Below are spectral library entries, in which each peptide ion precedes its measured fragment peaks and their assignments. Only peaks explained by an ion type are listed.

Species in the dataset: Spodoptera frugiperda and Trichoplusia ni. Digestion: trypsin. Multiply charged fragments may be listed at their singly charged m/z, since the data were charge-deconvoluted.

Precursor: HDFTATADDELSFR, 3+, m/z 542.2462
120.081 <70> [imm F]
175.119 <277> [y1]
187.071 <57> [int. AD]
231.062 <77> [int. DD]
253.093 <204> [b2]
322.188 <206> [y2]
400.159 <79> [b3]
409.219 <679> [y3]
483.197 <197> [b4-H2O]
501.212 <102> [b4]
522.305 <855> [y4]
554.238 <107> [b5-H2O]
572.248 <452> [b5]
633.330 <87> [y5-H2O]
651.355 <426> [y5]
655.279 <526> [b6-H2O]
673.298 <221> [b6]
766.372 <594> [y6]
863.387 <75> [y7-H2O]
881.403 <999> [y7]
952.439 <413> [y8]
974.394 <113> [b9]
1103.440 <124> [b10]
Confidence in the match: very strong

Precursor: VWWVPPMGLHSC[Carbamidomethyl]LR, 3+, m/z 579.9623
159.092 <53> [imm W]
258.160 <143> [a2]
286.155 <117> [b2]
373.166 <19> [int. WW]
472.234 <36> [b3]
672.325 <26> [y5]
842.436 <33> [y7]
973.474 <26> [y8]
1070.526 <363> [y9]
1167.575 <999> [y10]
Confidence in the match: very strong

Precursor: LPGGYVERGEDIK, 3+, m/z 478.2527
127.086 <19> [int. PG-CO]
129.102 <136> [y1-H2O]
130.087 <70> [y1-NH3]
136.076 <168> [imm Y]
147.113 <211> [y1]
155.082 <55> [int. PG]
183.149 <51> [a2]
211.144 <18> [b2]
212.104 <39> [int. PGG]
242.187 <28> [y2-H2O]
260.197 <479> [y2]
375.165 <26> [int. PGGY]
458.199 <21> [int. RGED]
474.233 <19> [int. PGGYV]
846.427 <21> [y7]
1145.556 <17> [a11]
1165.583 <91> [y10]
1173.554 <58> [b11]
1222.608 <595> [y11]
1319.661 <999> [y12]
Confidence in the match: very strong

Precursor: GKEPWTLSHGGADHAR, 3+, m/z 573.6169
186.087 <36> [int. GGA]
186.124 <208> [b2]
297.156 <123> [b3-H2O]
315.166 <220> [b3]
383.215 <136> [y3]
385.186 <39> [int. PWT]
410.692 <70> [y8²⁺]
654.317 <97> [y12²⁺]
683.323 <246> [y7]
694.328 <26> [y13-NH3²⁺]
758.352 <122> [y14-H2O²⁺]
758.860 <128> [y14-NH3²⁺]
767.365 <79> [y14²⁺]
820.377 <122> [y8]
907.409 <198> [y9]
1020.484 <65> [y10]
1121.543 <243> [y11]
1404.677 <999> [y13]
Confidence in the match: very strong